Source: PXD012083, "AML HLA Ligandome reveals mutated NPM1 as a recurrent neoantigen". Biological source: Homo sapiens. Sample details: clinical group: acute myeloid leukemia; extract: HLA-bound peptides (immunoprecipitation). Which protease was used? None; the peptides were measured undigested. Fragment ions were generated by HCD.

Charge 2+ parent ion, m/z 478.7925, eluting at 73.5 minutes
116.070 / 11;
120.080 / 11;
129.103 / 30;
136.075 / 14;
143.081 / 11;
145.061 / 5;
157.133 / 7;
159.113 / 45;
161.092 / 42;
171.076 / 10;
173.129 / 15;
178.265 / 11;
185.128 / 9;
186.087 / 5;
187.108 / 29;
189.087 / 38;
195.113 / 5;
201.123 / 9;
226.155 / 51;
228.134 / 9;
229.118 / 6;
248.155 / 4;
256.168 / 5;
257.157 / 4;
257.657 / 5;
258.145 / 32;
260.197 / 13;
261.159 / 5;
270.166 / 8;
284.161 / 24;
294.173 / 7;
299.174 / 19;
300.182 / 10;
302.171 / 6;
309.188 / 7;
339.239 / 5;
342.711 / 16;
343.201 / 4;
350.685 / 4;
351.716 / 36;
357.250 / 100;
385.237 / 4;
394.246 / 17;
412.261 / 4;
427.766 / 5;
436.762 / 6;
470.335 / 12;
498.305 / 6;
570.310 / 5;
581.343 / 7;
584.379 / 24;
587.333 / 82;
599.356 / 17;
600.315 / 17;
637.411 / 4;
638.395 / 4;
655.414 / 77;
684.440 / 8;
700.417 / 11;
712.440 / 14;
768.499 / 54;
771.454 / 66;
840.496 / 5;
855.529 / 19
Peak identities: 260.20: y2+; 357.25: y3+; 470.34: y4+; 584.38: y5+; 655.41: y6+; 768.50: y7+; 855.53: y8+; 189.09: b2+; 302.17: b3+; 339.24: y3-H2O+; 171.08: b2-H2O+; 284.16: b3-H2O+; 161.09: a2+; 299.17: IAN internal
Proposed sequence: TSIANLPKL (0.99)
Molecular formula: C43H77N11O13 | Calculated mass: 955.5702 Da | Error: +0.2 ppm | Matched intensity: 38% | Bonds covered: 7 of 8 | Precursor neutral mass: 955.570 Da | Order not fixed by the main ion series: K8-L9
Likely interfering peptide: SVALPAIMR, 2+, precursor 479.28. Ions: 187.11: b2+; 258.15: b3+; 587.33: y5+; 700.42: y6+; 771.45: y7+